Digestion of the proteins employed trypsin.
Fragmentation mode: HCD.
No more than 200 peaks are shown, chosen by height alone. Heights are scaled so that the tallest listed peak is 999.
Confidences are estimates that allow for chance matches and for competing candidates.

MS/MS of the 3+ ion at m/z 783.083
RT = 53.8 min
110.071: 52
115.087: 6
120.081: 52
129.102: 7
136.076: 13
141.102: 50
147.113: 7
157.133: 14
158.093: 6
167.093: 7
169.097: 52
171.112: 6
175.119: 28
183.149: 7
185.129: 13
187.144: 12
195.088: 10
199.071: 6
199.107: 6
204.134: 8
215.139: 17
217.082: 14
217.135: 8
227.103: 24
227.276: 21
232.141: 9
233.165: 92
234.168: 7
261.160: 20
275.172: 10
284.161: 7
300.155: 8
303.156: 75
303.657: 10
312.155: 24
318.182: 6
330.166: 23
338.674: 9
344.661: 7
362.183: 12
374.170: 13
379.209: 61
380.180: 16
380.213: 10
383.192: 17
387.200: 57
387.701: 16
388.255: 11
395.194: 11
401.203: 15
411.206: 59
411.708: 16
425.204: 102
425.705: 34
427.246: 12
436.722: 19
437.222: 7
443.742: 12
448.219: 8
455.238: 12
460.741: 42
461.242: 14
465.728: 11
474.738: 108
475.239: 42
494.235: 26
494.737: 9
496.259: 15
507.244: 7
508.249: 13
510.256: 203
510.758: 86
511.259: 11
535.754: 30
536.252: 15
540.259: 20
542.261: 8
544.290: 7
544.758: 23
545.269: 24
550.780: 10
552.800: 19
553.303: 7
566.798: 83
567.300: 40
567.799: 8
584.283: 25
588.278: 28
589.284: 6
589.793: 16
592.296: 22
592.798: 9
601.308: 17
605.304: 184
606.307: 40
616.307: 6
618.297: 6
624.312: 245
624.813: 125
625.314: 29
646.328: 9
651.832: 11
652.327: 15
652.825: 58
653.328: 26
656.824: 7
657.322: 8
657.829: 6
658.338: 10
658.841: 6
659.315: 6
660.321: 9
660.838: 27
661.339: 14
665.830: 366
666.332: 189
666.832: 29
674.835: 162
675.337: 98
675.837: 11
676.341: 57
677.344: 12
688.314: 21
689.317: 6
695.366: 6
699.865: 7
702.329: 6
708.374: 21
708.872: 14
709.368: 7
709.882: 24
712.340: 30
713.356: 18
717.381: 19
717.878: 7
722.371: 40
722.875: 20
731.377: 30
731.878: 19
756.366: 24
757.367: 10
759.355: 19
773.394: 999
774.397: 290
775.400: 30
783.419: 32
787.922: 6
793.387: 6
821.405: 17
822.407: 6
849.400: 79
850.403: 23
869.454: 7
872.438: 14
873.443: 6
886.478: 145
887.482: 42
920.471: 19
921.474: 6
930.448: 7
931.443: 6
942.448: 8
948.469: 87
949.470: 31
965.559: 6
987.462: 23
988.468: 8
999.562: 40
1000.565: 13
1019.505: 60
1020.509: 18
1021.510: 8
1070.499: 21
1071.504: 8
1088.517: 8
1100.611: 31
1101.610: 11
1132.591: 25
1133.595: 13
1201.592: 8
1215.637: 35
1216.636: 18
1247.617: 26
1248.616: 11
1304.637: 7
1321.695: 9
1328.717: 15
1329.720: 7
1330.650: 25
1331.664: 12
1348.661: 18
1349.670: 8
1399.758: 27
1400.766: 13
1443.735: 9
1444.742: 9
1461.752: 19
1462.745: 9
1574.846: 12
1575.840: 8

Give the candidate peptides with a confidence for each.
FIGHEQHVALDTLLPAPEFGR
Chance of being right: 99%

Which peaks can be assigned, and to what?
mz,ion
175.12,y1
232.14,y2
379.21,y3
508.25,y4
605.30,y5
303.16,y5²⁺
338.67,y6²⁺
773.39,y7
387.20,y7²⁺
886.48,y8
443.74,y8²⁺
999.56,y9
1100.61,y10
1215.64,y11
1328.72,y12
1399.76,y13
261.16,b2
318.18,b3
455.24,b4
584.28,b5
712.34,b6
849.40,b7
425.20,b7²⁺
948.47,b8
474.74,b8²⁺
1019.51,b9
510.26,b9²⁺
1132.59,b10
566.80,b10²⁺
1247.62,b11
624.31,b11²⁺
1348.66,b12
674.84,b12²⁺
1461.75,b13
731.38,b13²⁺
787.92,b14²⁺
158.09,y1-NH3
362.18,y3-NH3
588.28,y5-NH3
659.32,y6-NH3
756.37,y7-NH3
869.45,y8-NH3
465.73,b8-H2O²⁺
1330.65,b12-H2O
665.83,b12-H2O²⁺
1443.74,b13-H2O
722.37,b13-H2O²⁺
233.17,a2
427.25,a4
821.41,a7
920.47,a8
141.10,PA-CO internal
157.13,AL-CO internal
167.09,GH-CO internal
169.10,PA internal
171.11,IG internal
185.13,AL internal
187.14,TL-CO internal
195.09,GH internal
199.07,DT-H2O internal
199.11,PE-CO internal
215.14,TL internal
217.08,DT internal
227.10,PE internal
300.16,ALD internal
312.16,LDT-H2O internal
330.17,LDT internal
374.17,PEF internal
395.19,PAPE internal
401.20,ALDT internal
494.24,EQHV internal
542.26,PAPEF internal
110.07,immonium H
120.08,immonium F
234.17,a2 iso1
303.66,y5²⁺ iso1
380.21,y3 iso1
387.70,y7²⁺ iso1
425.71,b7²⁺ iso1
475.24,b8²⁺ iso1
510.76,b9²⁺ iso1
511.26,b9²⁺ iso2
567.30,b10²⁺ iso1
567.80,b10²⁺ iso2
589.28,y5-NH3 iso1
606.31,y5 iso1
624.81,b11²⁺ iso1
625.31,b11²⁺ iso2
666.33,b12-H2O²⁺ iso1
666.83,b12-H2O²⁺ iso2
675.34,b12²⁺ iso1
675.84,b12²⁺ iso2
722.88,b13-H2O²⁺ iso1
731.88,b13²⁺ iso1
757.37,y7-NH3 iso1
774.40,y7 iso1
775.40,y7 iso2
822.41,a7 iso1
850.40,b7 iso1
887.48,y8 iso1
921.47,a8 iso1
949.47,b8 iso1
1000.57,y9 iso1
1020.51,b9 iso1
1021.51,b9 iso2
1101.61,y10 iso1
1133.60,b10 iso1
1216.64,y11 iso1
1248.62,b11 iso1
1329.72,y12 iso1
1331.66,b12-H2O iso1
1349.67,b12 iso1
1400.77,y13 iso1
1444.74,b13-H2O iso1
1462.75,b13 iso1

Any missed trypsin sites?
None.